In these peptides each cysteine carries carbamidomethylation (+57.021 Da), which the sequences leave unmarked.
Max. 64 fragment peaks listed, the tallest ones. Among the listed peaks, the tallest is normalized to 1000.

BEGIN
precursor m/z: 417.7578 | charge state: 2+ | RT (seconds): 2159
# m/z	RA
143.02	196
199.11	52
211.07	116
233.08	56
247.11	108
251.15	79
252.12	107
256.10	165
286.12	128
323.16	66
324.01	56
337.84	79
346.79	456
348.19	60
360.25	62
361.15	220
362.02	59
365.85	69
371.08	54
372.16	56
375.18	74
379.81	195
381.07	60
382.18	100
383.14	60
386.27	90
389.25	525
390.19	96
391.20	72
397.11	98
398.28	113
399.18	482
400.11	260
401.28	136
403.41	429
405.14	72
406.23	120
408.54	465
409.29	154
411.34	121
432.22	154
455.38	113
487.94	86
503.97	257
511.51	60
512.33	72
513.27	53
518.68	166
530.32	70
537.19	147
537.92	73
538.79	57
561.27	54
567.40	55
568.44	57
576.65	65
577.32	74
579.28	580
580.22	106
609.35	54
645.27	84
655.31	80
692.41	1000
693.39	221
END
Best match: AALFTIAK (prob. 0.98)
Mods: none | Formula: C40H67N9O10 | Theoretical neutral mass: 833.5011 Da | Explained intensity: 37% | Backbone bonds with an ion: 4 of 7 | Termini: one end was not made by the enzyme
Fragment annotation:
m/z 432.22: y4
m/z 579.28: y5
m/z 692.41: y6
m/z 346.79: y6(2+)
m/z 382.18: y7(2+)
m/z 143.02: b2
m/z 256.10: b3
m/z 561.27: y5-18
m/z 375.18: a4
m/z 408.54: parent-18(2+)
m/z 580.22: y5 13C
m/z 693.39: y6 13C

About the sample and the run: Conditions of this sample: run type: standard; material: synthetic tryptic peptide pool. Instrument: Orbitrap Fusion ETD (fragmentation by CID). MS2 resolution: low (0.5 m/z tolerance). These are synthetic peptides, not a digest.